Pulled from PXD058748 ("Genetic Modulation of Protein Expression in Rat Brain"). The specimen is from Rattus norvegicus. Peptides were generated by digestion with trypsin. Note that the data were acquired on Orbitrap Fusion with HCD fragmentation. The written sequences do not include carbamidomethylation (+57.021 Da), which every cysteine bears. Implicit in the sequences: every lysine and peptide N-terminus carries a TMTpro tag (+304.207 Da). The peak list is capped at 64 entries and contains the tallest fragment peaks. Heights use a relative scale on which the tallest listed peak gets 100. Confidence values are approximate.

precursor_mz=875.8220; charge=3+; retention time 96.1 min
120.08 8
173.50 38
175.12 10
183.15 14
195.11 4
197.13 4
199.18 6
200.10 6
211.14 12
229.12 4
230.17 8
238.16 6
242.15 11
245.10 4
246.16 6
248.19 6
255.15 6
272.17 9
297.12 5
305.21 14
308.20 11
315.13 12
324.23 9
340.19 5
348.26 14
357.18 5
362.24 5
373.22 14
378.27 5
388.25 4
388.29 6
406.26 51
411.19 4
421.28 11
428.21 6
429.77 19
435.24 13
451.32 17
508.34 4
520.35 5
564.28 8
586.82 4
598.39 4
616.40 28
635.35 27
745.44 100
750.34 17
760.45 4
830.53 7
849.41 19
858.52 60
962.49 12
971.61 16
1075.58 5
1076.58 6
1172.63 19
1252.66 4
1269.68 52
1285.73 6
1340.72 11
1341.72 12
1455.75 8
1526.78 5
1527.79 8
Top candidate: TPIEILQADAPPIIVGEEYPR
Estimated probability: 0.99
Runners-up: none
Modified residues: only the fixed ones
Monoisotopic mass: 2624.4386 Da
Precursor mass error: +2.1 ppm
Bond coverage: 18 of 20
Neutral mass: 2624.444 Da
Fragment annotation:
120.08 8 n/a
173.50 38 n/a
175.12 10 y1
183.15 14 int(PI-CO)
195.11 4 int(PP)
197.13 4 n/a
199.18 6 n/a
200.10 6 int(QA)
211.14 12 int(PI)
229.12 4 n/a
230.17 8 n/a
238.16 6 n/a
242.15 11 int(LQ)
245.10 4 n/a
246.16 6 n/a
248.19 6 n/a
255.15 6 y2-NH3
272.17 9 y2
297.12 5 n/a
305.21 14 tag ion
308.20 11 int(PPI)
315.13 12 int(QAD)
324.23 9 int(PII)
340.19 5 int(PIE)
348.26 14 n/a
357.18 5 n/a
362.24 5 n/a
373.22 14 n/a
378.27 5 a1
388.25 4 n/a
388.29 6 n/a
406.26 51 b1
411.19 4 n/a
421.28 11 int(PPII)
428.21 6 int(LQAD)
429.77 19 n/a
435.24 13 y3
451.32 17 n/a
508.34 4 n/a
520.35 5 int(PPIIV)
564.28 8 y4
586.82 4 y10 2+
598.39 4 b3-H2O
616.40 28 b3
635.35 27 y11 2+
745.44 100 b4
750.34 17 y6
760.45 4 n/a
830.53 7 a5
849.41 19 y7
858.52 60 b5
962.49 12 y8
971.61 16 b6
1075.58 5 y9
1076.58 6 y9 isotope
1172.63 19 y10
1252.66 4 y11-NH3
1269.68 52 y11
1285.73 6 b9
1340.72 11 y12
1341.72 12 y12 isotope
1455.75 8 y13
1526.78 5 y14
1527.79 8 y14 isotope